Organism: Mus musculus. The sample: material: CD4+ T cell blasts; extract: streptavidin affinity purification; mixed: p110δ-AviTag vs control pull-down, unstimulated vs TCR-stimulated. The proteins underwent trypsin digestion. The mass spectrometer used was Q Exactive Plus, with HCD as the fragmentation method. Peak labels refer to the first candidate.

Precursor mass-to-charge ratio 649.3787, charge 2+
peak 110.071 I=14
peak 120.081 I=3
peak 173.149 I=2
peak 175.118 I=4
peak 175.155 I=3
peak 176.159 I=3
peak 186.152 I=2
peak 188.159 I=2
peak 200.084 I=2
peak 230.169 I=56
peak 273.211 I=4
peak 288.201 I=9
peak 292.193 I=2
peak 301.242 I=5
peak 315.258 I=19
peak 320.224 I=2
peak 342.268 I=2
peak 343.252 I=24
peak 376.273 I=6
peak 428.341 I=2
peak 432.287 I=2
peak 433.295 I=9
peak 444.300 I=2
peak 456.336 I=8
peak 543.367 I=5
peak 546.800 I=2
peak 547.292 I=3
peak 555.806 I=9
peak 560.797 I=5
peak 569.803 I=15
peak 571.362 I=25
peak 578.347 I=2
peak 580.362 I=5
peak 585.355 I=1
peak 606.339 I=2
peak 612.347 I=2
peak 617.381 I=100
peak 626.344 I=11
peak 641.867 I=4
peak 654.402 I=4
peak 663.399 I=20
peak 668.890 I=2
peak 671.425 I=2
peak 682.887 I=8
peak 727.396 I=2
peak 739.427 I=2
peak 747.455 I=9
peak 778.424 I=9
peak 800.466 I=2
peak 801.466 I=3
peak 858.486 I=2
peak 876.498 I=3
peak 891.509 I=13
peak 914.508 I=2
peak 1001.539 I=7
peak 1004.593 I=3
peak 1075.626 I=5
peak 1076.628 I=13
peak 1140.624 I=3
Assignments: [(376.273, "y1 +K(tmt)"), (433.295, "y2 +G"), (580.362, "y3 +F"), (727.396, "y4 +M(ox)"), (343.252, "b1 +(tmt)-I"), (456.336, "b2 +L"), (571.362, "b3 +D"), (663.399, "y4-CH4SO"), (778.424, "y5-CH4SO"), (891.509, "y6-CH4SO"), (654.402, "b4-CH4SO"), (801.466, "b5-CH4SO"), (858.486, "b6-CH4SO"), (315.258, "a1"), (428.341, "a2"), (543.367, "a3"), (617.381, "prec-CH4SO^2+"), (120.081, "imm F"), (230.169, "whole tag")]
ID: (tmt)-ILDM(ox)FGK(tmt)
Match confidence: 0.98
Other possibilities: none
Modified residues: a TMT 6/10/11-plex tag on the N-terminus, oxidation on M4 and a TMT 6/10/11-plex tag on K7
Chemical formula: C54[13C]8H102N10[15N]2O15S
Calculated monoisotopic mass: 1296.7517 Da
Precursor error: -6.8 ppm
Matched intensity: 64%
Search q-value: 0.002
Neutral mass: 1296.743 Da
Order not fixed by the main ion series: none